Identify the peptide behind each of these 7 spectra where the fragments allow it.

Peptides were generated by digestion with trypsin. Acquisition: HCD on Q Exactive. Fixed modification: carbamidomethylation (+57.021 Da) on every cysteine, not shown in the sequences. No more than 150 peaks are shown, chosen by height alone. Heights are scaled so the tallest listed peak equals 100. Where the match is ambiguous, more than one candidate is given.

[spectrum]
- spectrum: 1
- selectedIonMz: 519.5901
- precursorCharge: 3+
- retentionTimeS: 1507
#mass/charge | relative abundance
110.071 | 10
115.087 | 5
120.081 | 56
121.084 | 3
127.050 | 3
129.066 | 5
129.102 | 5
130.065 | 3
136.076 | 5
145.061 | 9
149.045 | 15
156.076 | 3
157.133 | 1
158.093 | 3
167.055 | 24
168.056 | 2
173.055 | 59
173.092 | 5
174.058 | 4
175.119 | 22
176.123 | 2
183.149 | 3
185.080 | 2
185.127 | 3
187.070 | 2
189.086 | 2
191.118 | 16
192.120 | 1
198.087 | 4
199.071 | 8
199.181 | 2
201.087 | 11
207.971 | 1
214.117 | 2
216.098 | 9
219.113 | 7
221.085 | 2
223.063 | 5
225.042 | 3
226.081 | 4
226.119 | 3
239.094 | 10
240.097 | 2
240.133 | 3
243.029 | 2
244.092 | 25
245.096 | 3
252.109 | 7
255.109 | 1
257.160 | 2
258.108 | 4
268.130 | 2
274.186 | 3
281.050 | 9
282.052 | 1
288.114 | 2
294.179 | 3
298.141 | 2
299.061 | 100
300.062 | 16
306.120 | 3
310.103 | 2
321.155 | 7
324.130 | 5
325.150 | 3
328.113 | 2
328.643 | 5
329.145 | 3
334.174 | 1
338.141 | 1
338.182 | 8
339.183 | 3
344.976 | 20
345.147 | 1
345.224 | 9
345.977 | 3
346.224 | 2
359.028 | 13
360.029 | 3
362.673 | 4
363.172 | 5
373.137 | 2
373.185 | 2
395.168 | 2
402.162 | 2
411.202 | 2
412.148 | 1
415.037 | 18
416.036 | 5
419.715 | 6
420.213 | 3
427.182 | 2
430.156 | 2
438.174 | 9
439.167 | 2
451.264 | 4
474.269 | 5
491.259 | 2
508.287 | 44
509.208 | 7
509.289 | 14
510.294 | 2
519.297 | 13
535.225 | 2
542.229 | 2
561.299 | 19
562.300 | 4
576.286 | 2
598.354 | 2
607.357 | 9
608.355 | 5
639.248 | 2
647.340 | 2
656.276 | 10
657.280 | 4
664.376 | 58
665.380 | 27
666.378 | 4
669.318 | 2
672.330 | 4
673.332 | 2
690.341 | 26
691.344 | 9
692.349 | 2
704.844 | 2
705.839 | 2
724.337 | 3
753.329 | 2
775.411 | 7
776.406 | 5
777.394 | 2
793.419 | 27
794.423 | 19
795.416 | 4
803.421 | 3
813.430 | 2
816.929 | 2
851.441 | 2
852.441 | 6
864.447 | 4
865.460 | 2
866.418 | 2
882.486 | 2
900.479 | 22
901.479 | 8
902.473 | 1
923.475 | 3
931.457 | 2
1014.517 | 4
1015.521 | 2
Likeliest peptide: FAGEHNPLESEAVR selected as M+1 (confidence 99%)
Measured neutral mass: 1555.748 Da (M+1 peak)
Marked peaks: 175.119 (y1); 274.186 (y2); 345.224 (y3); 474.269 (y4); 561.299 (y5); 690.341 (y6); 803.421 (y7); 900.479 (y8); 1014.517 (y9); 576.286 (y10²⁺); 669.318 (y12²⁺); 704.844 (y13²⁺); 219.113 (b2); 542.229 (b5); 656.276 (b6); 328.643 (b6²⁺); 753.329 (b7); 866.418 (b8); 158.093 (y1-NH3); 257.160 (y2-NH3); 672.330 (y6-H2O); 639.248 (b6-NH3); 191.118 (a2); 240.097 (AGE-H2O internal); 258.108 (AGE internal); 306.120 (GEH-H2O internal); 324.130 (GEH internal); 395.168 (AGEH internal); 438.174 (GEHN internal); 110.071 (imm(H)); 120.081 (imm(F)); 121.084 (imm(F) isotope); 176.123 (y1 isotope); 192.120 (a2 isotope); 329.145 (b6²⁺ isotope); 346.224 (y3 isotope); 562.300 (y5 isotope); 657.280 (b6 isotope); 673.332 (y6-H2O isotope); 691.344 (y6 isotope); 692.349 (y6 2nd isotope); 901.479 (y8 isotope); 1015.521 (y9 isotope)

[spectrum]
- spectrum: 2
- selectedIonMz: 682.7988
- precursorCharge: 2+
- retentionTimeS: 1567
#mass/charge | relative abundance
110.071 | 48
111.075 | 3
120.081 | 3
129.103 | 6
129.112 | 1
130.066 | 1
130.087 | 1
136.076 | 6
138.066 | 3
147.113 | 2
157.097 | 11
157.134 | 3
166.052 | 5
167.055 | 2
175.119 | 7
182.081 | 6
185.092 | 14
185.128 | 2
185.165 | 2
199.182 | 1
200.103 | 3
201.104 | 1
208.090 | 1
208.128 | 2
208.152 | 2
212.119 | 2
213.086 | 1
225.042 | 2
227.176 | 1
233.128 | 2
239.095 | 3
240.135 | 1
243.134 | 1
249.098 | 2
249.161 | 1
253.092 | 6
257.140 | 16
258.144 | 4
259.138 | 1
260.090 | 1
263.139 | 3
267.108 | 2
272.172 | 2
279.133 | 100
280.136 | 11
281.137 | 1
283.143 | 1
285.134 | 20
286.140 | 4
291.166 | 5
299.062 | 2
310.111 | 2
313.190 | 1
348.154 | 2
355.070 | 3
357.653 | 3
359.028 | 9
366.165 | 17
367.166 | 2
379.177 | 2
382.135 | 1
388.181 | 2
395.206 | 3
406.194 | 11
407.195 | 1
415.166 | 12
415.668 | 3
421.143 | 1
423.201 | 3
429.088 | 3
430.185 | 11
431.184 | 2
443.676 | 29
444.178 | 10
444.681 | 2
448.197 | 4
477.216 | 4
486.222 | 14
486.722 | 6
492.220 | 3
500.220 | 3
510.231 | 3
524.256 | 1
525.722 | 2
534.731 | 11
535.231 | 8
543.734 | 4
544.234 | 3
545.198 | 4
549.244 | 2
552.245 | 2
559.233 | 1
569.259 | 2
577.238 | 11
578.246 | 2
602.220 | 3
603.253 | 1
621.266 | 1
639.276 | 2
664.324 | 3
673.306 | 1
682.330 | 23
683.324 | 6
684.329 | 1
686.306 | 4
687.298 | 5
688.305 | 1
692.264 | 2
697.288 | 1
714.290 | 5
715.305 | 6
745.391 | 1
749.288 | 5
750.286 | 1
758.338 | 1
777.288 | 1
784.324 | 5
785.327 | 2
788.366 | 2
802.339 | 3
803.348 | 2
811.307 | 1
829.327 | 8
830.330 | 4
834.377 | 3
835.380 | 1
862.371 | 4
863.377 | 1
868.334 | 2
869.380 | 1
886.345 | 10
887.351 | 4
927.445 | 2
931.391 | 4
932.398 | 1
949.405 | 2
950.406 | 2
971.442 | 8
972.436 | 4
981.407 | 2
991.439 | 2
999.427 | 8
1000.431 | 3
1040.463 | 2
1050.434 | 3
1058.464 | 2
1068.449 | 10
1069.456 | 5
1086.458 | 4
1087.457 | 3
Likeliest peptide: HFYEHDGISPY (confidence 99%)
Measured neutral mass: 1363.583 Da
Termini: one end was not made by the enzyme
Marked peaks: 182.081 (y1); 279.133 (y2); 366.165 (y3); 285.134 (b2); 448.197 (b3); 577.238 (b4); 714.290 (b5); 357.653 (b5²⁺); 829.327 (b6); 415.166 (b6²⁺); 886.345 (b7); 443.676 (b7²⁺); 999.427 (b8); 500.220 (b8²⁺); 1086.458 (b9); 543.734 (b9²⁺); 348.154 (y3-H2O); 430.185 (b3-H2O); 559.233 (b4-H2O); 811.307 (b6-H2O); 868.334 (b7-H2O); 1068.449 (b9-H2O); 534.731 (b9-H2O²⁺); 257.140 (a2); 549.244 (a4); 686.306 (a5); 1058.464 (a9); 157.097 (SP-CO internal); 185.092 (SP internal); 240.135 (GIS-H2O internal); 249.098 (EH-H2O internal); 253.092 (HD internal); 258.144 (GIS internal); 267.108 (EH internal); 286.140 (DGI internal); 310.111 (HDG internal); 382.135 (EHD internal); 423.201 (HDGI internal); 545.198 (YEHD internal); 110.071 (imm(H)); 120.081 (imm(F)); 136.076 (imm(Y)); 111.075 (imm(H) isotope); 280.136 (y2 isotope); 281.137 (y2 2nd isotope); 367.166 (y3 isotope); 415.668 (b6²⁺ isotope); 431.184 (b3-H2O isotope); 444.178 (b7²⁺ isotope); 444.681 (b7²⁺ 2nd isotope); 535.231 (b9-H2O²⁺ isotope); 544.234 (b9²⁺ isotope); 578.246 (b4 isotope); 830.330 (b6 isotope); 887.351 (b7 isotope); 1000.431 (b8 isotope); 1069.456 (b9-H2O isotope); 1087.457 (b9 isotope)

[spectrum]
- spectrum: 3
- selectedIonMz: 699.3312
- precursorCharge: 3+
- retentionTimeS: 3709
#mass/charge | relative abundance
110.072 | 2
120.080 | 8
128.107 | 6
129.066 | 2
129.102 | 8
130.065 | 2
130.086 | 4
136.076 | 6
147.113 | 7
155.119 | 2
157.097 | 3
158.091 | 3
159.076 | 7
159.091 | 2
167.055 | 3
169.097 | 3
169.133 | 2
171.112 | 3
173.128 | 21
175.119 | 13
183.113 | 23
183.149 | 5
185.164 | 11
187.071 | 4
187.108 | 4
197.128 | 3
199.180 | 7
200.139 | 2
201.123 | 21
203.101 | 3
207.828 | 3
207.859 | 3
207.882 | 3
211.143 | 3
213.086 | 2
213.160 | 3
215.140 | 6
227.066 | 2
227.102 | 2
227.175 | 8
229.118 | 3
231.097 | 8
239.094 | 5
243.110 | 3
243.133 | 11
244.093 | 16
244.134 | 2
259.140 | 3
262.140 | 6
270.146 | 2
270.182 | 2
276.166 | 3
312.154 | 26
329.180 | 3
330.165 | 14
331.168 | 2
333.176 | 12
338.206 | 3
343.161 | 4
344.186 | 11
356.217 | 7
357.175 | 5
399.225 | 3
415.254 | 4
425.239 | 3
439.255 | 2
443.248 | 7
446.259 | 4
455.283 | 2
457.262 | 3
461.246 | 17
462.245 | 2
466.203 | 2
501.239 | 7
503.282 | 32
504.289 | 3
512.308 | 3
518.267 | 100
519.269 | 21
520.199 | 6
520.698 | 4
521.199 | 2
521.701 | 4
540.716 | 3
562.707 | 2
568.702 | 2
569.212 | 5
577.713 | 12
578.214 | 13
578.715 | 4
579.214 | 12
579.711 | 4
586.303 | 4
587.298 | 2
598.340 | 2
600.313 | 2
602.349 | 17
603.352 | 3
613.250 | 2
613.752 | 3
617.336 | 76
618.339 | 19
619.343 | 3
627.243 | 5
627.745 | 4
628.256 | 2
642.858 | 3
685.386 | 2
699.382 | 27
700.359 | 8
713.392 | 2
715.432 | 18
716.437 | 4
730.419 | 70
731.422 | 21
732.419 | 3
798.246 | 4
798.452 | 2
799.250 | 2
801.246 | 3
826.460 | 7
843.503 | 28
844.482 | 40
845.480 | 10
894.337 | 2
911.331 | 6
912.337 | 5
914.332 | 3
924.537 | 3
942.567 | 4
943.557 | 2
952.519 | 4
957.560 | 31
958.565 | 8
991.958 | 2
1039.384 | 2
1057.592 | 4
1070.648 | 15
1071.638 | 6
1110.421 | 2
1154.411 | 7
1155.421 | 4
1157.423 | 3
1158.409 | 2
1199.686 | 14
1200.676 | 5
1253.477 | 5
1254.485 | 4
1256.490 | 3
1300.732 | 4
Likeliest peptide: DAGLSVSDIQDVILVGGQTR with an iron(III) ion in place of three protons (+52.911 Da); the site is not settled (confidence 90%)
Measured neutral mass: 2094.972 Da
Marked peaks: 175.119 (y1); 276.166 (y2); 461.246 (y4); 518.267 (y5); 617.336 (y6); 730.419 (y7); 843.503 (y8); 942.567 (y9); 1057.592 (y10); 187.071 (b2); 244.093 (b3); 357.175 (b4); 798.246 (b8); 911.331 (b9); 1039.384 (b10); 1154.411 (b11); 1253.477 (b12); 158.091 (y1-NH3); 259.140 (y2-NH3); 501.239 (y5-NH3); 600.313 (y6-NH3); 713.392 (y7-NH3); 159.076 (a2); 329.180 (a4); 243.110 (GGQ internal); 270.182 (LVG internal); 343.161 (QDV internal); 462.245 (y4 isotope); 519.269 (y5 isotope); 618.339 (y6 isotope); 619.343 (y6 2nd isotope); 731.422 (y7 isotope); 732.419 (y7 2nd isotope); 799.250 (b8 isotope); 912.337 (b9 isotope); 1155.421 (b11 isotope); 1254.485 (b12 isotope)

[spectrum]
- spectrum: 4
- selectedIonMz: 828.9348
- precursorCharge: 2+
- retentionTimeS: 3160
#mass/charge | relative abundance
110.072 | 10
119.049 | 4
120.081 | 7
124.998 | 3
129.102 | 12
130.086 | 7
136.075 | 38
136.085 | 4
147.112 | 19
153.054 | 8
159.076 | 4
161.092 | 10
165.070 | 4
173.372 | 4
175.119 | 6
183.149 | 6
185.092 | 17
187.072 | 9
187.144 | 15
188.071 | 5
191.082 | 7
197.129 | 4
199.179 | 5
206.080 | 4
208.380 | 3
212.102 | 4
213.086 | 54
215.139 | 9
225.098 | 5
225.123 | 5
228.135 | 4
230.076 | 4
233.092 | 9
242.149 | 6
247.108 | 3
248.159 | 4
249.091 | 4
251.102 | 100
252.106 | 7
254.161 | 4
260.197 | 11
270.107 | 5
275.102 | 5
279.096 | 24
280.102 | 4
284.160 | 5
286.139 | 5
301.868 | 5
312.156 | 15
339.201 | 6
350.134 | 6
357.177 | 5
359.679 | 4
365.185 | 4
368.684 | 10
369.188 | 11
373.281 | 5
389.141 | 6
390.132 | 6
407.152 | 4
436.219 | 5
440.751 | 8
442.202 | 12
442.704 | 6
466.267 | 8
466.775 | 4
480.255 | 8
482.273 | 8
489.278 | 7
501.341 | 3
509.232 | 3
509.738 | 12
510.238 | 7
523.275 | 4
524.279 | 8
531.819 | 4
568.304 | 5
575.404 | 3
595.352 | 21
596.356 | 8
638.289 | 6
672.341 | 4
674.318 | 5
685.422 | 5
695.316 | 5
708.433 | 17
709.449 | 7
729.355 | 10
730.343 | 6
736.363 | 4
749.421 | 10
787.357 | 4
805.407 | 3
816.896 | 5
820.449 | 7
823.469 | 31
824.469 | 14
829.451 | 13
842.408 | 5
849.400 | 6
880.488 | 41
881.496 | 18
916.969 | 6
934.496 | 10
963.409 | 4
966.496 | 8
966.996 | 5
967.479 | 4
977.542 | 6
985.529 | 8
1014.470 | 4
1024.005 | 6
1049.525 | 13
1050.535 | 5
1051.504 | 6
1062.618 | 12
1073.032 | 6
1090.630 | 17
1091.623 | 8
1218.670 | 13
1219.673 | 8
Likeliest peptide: RPDLIIDGPLQYDAA (confidence 99%)
Measured neutral mass: 1655.855 Da
Termini: one end was not made by the enzyme
Marked peaks: 161.092 (y2); 254.161 (b2); 369.188 (b3); 482.273 (b4); 595.352 (b5); 708.433 (b6); 823.469 (b7); 880.488 (b8); 440.751 (b8²⁺); 977.542 (b9); 489.278 (b9²⁺); 1090.630 (b10); 270.107 (DGP internal); 286.139 (IDG internal); 339.201 (PLQ internal); 350.134 (YDA internal); 136.075 (imm(Y)); 596.356 (b5 isotope); 824.469 (b7 isotope); 881.496 (b8 isotope)

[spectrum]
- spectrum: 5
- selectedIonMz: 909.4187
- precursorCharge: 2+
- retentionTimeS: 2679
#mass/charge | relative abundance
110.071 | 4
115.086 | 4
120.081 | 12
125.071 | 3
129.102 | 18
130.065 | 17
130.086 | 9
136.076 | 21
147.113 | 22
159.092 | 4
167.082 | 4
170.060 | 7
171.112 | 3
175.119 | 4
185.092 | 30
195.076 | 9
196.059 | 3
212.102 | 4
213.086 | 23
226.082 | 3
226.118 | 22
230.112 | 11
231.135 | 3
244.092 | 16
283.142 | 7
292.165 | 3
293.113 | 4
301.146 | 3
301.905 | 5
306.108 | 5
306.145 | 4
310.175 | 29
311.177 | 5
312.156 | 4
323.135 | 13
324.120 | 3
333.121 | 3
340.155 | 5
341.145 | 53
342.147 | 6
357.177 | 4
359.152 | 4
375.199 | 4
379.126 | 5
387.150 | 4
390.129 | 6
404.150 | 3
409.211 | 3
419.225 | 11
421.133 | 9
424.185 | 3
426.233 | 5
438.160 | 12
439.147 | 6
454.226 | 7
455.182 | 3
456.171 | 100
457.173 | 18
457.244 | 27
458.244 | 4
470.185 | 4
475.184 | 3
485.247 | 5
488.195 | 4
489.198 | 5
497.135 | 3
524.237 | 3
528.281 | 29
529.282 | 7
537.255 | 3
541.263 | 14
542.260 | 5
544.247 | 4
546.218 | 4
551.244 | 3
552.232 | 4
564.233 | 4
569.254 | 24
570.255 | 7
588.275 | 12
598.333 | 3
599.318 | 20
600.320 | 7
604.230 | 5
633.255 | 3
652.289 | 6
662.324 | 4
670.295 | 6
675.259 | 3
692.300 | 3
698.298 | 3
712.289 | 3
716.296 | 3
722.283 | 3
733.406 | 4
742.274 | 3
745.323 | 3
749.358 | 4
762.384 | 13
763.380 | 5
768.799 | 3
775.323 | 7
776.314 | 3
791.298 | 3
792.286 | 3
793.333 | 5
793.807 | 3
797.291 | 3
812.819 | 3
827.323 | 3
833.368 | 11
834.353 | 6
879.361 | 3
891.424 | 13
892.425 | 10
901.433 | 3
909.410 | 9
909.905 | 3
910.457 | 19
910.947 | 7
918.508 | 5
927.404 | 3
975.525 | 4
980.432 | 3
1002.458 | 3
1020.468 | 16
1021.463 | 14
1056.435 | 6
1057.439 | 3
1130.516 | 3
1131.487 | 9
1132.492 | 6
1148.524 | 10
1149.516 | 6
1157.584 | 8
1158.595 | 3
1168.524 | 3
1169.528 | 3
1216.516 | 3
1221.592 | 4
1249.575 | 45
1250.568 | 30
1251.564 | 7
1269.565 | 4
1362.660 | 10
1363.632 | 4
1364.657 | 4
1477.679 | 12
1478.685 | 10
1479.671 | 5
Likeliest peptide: N[+0.9840]PQDITQEEYAAFYK (confidence 95%)
Measured neutral mass: 1816.823 Da
Marked peaks: 147.113 (y1); 310.175 (y2); 457.244 (y3); 528.281 (y4); 599.318 (y5); 762.384 (y6); 891.424 (y7); 1020.468 (y8); 1148.524 (y9); 1249.575 (y10); 1362.660 (y11); 1477.679 (y12); 213.086 (b2); 341.145 (b3); 456.171 (b4); 569.254 (b5); 927.404 (b8); 1056.435 (b9); 129.102 (y1-H2O); 130.086 (y1-NH3); 292.165 (y2-H2O); 1002.458 (y8-H2O); 1130.516 (y9-H2O); 1131.487 (y9-NH3); 195.076 (b2-H2O); 196.059 (b2-NH3); 323.135 (b3-H2O); 324.120 (b3-NH3); 438.160 (b4-H2O); 439.147 (b4-NH3); 551.244 (b5-H2O); 552.232 (b5-NH3); 652.289 (b6-H2O); 185.092 (a2); 541.263 (a5); 909.410 (p²⁺); 212.102 (TQ-H2O internal); 226.118 (PQ internal); 230.112 (TQ internal); 244.092 (QD internal); 293.113 (EY internal); 306.145 (YAA internal); 357.177 (QDI internal); 387.150 (QEE internal); 454.226 (PQDI internal); 488.195 (TQEE internal); 120.081 (imm(F)); 136.076 (imm(Y)); 311.177 (y2 isotope); 342.147 (b3 isotope); 457.173 (b4 isotope); 458.244 (y3 isotope); 529.282 (y4 isotope); 570.255 (b5 isotope); 600.320 (y5 isotope); 892.425 (y7 isotope); 909.905 (p²⁺ isotope); 1021.463 (y8 isotope); 1057.439 (b9 isotope); 1132.492 (y9-NH3 isotope); 1250.568 (y10 isotope); 1251.564 (y10 2nd isotope); 1478.685 (y12 isotope)

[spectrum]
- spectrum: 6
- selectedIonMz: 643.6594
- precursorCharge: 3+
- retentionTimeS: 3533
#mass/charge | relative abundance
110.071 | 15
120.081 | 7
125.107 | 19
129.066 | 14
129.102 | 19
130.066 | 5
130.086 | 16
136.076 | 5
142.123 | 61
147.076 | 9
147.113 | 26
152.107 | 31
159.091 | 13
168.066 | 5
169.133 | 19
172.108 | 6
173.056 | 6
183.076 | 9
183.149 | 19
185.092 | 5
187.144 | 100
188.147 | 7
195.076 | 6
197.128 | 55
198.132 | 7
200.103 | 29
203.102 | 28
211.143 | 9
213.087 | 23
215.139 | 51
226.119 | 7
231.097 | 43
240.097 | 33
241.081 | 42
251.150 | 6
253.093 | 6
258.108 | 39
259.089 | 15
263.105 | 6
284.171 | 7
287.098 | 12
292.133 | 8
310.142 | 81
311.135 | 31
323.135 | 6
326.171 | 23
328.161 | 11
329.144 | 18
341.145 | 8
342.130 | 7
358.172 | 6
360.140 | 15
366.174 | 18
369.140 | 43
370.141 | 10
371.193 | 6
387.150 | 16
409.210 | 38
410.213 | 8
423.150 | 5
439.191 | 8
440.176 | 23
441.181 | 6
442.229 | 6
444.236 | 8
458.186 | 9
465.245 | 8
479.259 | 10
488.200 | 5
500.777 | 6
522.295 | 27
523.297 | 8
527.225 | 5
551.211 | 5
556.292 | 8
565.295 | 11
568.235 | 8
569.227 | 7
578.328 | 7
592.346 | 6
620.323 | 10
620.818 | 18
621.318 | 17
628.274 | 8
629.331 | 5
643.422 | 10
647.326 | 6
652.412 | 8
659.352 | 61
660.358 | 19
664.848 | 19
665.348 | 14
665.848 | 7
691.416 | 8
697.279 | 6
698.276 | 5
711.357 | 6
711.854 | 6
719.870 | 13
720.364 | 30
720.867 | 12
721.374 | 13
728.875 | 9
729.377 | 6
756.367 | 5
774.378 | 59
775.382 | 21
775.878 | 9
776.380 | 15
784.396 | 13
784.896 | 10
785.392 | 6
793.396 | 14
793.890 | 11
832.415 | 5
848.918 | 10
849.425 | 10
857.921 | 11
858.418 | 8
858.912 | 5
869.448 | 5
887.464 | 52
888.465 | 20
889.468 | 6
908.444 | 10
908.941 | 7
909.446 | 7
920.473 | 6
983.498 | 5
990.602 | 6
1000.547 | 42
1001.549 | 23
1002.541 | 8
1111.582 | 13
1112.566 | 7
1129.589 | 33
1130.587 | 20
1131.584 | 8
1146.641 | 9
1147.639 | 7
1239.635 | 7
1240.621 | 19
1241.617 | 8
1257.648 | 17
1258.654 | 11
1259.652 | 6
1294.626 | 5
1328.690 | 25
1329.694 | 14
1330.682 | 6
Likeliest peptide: LTEEQAQELIDHLVM[+31.9898]K (confidence 90%)
Measured neutral mass: 1927.956 Da
Marked peaks: 147.113 (y1); 310.142 (y2); 409.210 (y3); 522.295 (y4); 659.352 (y5); 774.378 (y6); 887.464 (y7); 444.236 (y7²⁺); 1000.547 (y8); 500.777 (y8²⁺); 1129.589 (y9); 565.295 (y9²⁺); 1257.648 (y10); 629.331 (y10²⁺); 1328.690 (y11); 664.848 (y11²⁺); 728.875 (y12²⁺); 793.396 (y13²⁺); 857.921 (y14²⁺); 908.444 (y15²⁺); 215.139 (b2); 129.102 (y1-H2O); 130.086 (y1-NH3); 292.133 (y2-H2O); 756.367 (y6-H2O); 869.448 (y7-H2O); 1111.582 (y9-H2O); 1112.566 (y9-NH3); 556.292 (y9-H2O²⁺); 1239.635 (y10-H2O); 1240.621 (y10-NH3); 620.323 (y10-H2O²⁺); 620.818 (y10-NH3²⁺); 719.870 (y12-H2O²⁺); 720.364 (y12-NH3²⁺); 784.396 (y13-H2O²⁺); 848.918 (y14-H2O²⁺); 197.128 (b2-H2O); 326.171 (b3-H2O); 187.144 (a2); 172.108 (QA-CO internal); 200.103 (QA internal); 203.102 (TE-CO internal); 213.087 (TE-H2O internal); 231.097 (TE internal); 240.097 (EQ-H2O internal); 251.150 (HL internal); 253.093 (DH internal); 258.108 (EQ internal); 263.105 (VM[+31.9898] internal); 311.135 (EQA-H2O internal); 328.161 (QAQ internal); 329.144 (EQA internal); 342.130 (TEE-H2O internal); 360.140 (TEE internal); 366.174 (IDH internal); 369.140 (EEQ-H2O internal); 371.193 (QEL internal); 387.150 (EEQ internal); 442.229 (AQEL internal); 458.186 (EEQA internal); 465.245 (DHLV internal); 479.259 (LIDH internal); 488.200 (TEEQ internal); 110.071 (imm(H)); 188.147 (a2 isotope); 198.132 (b2-H2O isotope); 370.141 (EEQ-H2O internal isotope); 410.213 (y3 isotope); 523.297 (y4 isotope); 621.318 (y10-NH3²⁺ isotope); 660.358 (y5 isotope); 665.348 (y11²⁺ isotope); 665.848 (y11²⁺ 2nd isotope); 720.867 (y12-NH3²⁺ isotope); 721.374 (y12-NH3²⁺ 2nd isotope); 729.377 (y12²⁺ isotope); 775.382 (y6 isotope); 776.380 (y6 2nd isotope); 784.896 (y13-H2O²⁺ isotope); 785.392 (y13-H2O²⁺ 2nd isotope); 793.890 (y13²⁺ isotope); 849.425 (y14-H2O²⁺ isotope); 858.418 (y14²⁺ isotope); 858.912 (y14²⁺ 2nd isotope); 888.465 (y7 isotope); 889.468 (y7 2nd isotope); 908.941 (y15²⁺ isotope); 909.446 (y15²⁺ 2nd isotope); 1001.549 (y8 isotope); 1130.587 (y9 isotope); 1131.584 (y9 2nd isotope); 1241.617 (y10-NH3 isotope); 1258.654 (y10 isotope); 1259.652 (y10 2nd isotope); 1329.694 (y11 isotope)

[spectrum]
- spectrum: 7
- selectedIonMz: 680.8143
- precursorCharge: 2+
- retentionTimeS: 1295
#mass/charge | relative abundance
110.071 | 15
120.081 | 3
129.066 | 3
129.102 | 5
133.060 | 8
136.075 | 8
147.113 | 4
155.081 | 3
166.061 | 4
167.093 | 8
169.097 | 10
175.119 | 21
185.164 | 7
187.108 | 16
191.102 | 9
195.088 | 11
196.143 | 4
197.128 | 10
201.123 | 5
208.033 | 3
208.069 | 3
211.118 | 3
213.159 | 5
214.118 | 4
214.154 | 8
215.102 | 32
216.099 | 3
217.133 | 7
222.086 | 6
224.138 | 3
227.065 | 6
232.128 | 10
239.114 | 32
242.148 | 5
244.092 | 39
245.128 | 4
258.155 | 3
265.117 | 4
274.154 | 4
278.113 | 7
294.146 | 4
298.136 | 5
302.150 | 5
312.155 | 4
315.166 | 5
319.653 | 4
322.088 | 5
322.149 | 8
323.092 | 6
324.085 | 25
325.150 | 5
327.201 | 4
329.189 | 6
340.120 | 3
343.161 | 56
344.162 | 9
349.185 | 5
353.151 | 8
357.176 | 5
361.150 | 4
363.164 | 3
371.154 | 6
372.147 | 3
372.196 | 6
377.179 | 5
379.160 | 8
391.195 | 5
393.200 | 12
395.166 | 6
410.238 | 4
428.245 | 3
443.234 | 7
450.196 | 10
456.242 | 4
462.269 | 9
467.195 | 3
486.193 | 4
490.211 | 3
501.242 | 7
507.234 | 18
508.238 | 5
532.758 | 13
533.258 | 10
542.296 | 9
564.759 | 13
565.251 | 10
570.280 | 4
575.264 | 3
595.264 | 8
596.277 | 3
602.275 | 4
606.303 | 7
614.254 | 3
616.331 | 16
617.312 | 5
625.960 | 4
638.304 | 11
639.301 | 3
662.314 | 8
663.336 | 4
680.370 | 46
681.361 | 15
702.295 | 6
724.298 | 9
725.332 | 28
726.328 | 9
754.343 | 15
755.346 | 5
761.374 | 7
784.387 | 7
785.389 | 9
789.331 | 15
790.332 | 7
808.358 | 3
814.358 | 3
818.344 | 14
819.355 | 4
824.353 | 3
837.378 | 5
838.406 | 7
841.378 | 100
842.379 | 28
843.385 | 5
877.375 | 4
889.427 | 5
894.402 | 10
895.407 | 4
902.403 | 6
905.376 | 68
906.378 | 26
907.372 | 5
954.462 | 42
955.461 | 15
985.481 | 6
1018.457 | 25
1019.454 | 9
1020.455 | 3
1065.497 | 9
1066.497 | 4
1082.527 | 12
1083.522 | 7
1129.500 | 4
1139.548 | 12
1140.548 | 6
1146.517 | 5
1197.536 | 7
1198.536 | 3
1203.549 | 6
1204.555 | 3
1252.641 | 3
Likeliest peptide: VDQLSN[-17.0265]DVNAM[+15.9949]R (confidence 75%) or another sequence or form (confidence 25%)
Measured neutral mass: 1359.614 Da
Marked peaks: 175.119 (y1); 322.149 (y2); 507.234 (y4); 606.303 (y5); 818.344 (y7); 905.376 (y8); 1018.457 (y9); 1146.517 (y10); 215.102 (b2); 343.161 (b3); 456.242 (b4); 258.155 (y2-CH4SO); 443.234 (y4-CH4SO); 490.211 (y4-NH3); 754.343 (y7-CH4SO); 841.378 (y8-CH4SO); 954.462 (y9-CH4SO); 1082.527 (y10-CH4SO); 1129.500 (y10-NH3); 564.759 (y10-H2O²⁺); 565.251 (y10-NH3²⁺); 325.150 (b3-H2O); 187.108 (a2); 315.166 (a3); 357.176 (DQL internal); 344.162 (b3 isotope); 508.238 (y4 isotope); 755.346 (y7-CH4SO isotope); 819.355 (y7 isotope); 842.379 (y8-CH4SO isotope); 843.385 (y8-CH4SO 2nd isotope); 906.378 (y8 isotope); 955.461 (y9-CH4SO isotope); 1019.454 (y9 isotope); 1020.455 (y9 2nd isotope); 1083.522 (y10-CH4SO isotope)